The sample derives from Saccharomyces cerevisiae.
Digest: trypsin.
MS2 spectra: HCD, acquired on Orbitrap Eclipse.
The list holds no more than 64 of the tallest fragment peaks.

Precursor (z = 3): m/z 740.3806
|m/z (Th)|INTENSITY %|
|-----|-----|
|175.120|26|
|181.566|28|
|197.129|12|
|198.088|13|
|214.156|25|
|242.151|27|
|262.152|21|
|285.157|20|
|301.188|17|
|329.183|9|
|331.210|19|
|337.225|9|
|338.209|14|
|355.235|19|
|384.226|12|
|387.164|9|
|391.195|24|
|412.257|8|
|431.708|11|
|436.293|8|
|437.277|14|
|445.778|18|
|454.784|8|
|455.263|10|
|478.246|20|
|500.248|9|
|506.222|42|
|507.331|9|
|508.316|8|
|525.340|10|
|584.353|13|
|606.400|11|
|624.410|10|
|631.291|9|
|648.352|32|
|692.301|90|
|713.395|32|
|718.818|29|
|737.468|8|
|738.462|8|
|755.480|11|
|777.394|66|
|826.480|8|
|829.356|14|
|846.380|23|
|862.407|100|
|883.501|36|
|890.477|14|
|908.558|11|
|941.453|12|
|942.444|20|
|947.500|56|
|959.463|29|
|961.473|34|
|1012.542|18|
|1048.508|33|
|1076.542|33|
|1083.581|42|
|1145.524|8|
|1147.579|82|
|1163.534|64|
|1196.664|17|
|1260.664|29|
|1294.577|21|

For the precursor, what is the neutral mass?
The expression (m/z − 1.00728) × 3 evaluates to 2218.120 Da.

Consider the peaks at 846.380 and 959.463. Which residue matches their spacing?
The gap comes to 113.083. The residue that fits is leucine or isoleucine (L/I), residue mass 113.084.

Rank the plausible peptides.
GTGLMSANNIIAEGIEK(ac)M(ox)GVR
ID confidence: secure, 99%
Not ruled out: n/a

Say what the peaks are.
| m/z | ion |
|---|---|
| 175.120 | y1 |
| 331.210 | y3 |
| 478.246 | y4 |
| 648.352 | y5 |
| 777.394 | y6 |
| 890.477 | y7 |
| 947.500 | y8 |
| 1076.542 | y9 |
| 1147.579 | y10 |
| 1260.664 | y11 |
| 329.183 | b4 |
| 846.380 | b9 |
| 959.463 | b10 |
| 584.353 | y5-CH4SO |
| 713.395 | y6-CH4SO |
| 826.480 | y7-CH4SO |
| 883.501 | y8-CH4SO |
| 1012.542 | y9-CH4SO |
| 1083.581 | y10-CH4SO |
| 1196.664 | y11-CH4SO |
| 198.088 | b3-H2O |
| 829.356 | b9-NH3 |
| 941.453 | b10-H2O |
| 942.444 | b10-NH3 |
| 301.188 | a4 |
| 387.164 | int SANN |
| 412.257 | int NIIA |
| 455.263 | int NNII |

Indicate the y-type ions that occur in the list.
y1, y3, y4, y5, y6, y7, y8, y9, y10 and y11.

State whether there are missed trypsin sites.
Missed sites: 0.

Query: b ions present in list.
b4, b9 and b10.

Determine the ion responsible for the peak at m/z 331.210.
m/z 331.210: y3, the last 3 residues (GVR), charge 1+.